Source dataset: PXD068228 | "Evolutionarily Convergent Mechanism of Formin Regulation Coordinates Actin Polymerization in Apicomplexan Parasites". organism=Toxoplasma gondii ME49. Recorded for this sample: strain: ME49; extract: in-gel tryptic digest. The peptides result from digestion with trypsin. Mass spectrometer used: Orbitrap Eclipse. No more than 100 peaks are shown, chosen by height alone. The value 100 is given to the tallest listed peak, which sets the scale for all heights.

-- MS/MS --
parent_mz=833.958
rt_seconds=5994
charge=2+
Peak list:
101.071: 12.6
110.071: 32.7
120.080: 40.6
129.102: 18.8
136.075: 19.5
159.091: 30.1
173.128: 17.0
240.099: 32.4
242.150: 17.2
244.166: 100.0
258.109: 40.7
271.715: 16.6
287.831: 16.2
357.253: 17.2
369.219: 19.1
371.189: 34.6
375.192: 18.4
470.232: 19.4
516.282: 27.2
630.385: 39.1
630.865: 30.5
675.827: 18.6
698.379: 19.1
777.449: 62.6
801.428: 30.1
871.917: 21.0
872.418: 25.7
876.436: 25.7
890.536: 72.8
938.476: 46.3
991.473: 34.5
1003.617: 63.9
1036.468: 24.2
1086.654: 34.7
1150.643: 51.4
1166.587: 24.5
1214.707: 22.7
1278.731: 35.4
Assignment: TSSLQM[+15.9949]LLFTATLPK (confidence 99%)
Molecular formula: C75H127N17O23S
Calculated monoisotopic mass: 1665.9011 Da
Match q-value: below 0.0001
From protein: DEAD/DEAH box helicase domain-containing protein (TGME49_309570, A0A125YHN4)
Residues: 303-317
Observed mass: 1665.901 Da
Stretches of unproven order: T1-L4, T10-T12, P14-K15
Ions assigned:
101.071	Q immonium
120.080	F immonium
129.102	y1-H2O
242.150	internal-LQ
244.166	y2
258.109	b3-H2O
357.253	y3
371.189	b4-H2O
630.385	y6
630.865	y11-H2O^2
777.449	y7
890.536	y8
1003.617	y9
1086.654	y10-CH4SO
1150.643	y10
1278.731	y11